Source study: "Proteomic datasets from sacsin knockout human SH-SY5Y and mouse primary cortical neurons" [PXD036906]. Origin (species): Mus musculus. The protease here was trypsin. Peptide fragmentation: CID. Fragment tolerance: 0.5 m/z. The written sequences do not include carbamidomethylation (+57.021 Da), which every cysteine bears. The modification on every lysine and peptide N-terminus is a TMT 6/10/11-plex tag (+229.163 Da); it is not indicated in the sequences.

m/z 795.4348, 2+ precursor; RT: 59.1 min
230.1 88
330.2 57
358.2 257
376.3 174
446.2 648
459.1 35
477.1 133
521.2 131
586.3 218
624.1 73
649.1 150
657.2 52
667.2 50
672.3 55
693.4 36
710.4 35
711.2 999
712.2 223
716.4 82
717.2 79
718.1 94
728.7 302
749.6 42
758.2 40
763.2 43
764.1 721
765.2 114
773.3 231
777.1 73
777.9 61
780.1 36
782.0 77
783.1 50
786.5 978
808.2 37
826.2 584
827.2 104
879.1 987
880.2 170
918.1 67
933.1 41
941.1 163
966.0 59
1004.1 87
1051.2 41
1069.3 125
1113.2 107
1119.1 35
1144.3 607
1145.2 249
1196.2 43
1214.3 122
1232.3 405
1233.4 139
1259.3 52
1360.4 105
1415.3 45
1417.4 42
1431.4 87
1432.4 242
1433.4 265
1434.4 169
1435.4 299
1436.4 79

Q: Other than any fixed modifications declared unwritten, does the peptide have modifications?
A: No, none to report.

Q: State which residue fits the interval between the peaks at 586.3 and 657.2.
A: A difference of 70.9 is observed; it matches alanine (A), residue mass 71.0.

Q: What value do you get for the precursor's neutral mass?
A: 1588.855 Da [(m/z − 1.00728) × 2].

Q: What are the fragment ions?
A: y1-H2O (358.2); y1 (376.3); b2 (446.2); y3 (586.3); y4 (657.2); b4 (672.3); p-H2O(2+) (786.5); b7 (1004.1); y8 (1144.3); y8+i (1145.2); b9 (1214.3)

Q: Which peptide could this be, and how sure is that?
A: TDPECTAPLK (0.98)

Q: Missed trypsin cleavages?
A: None.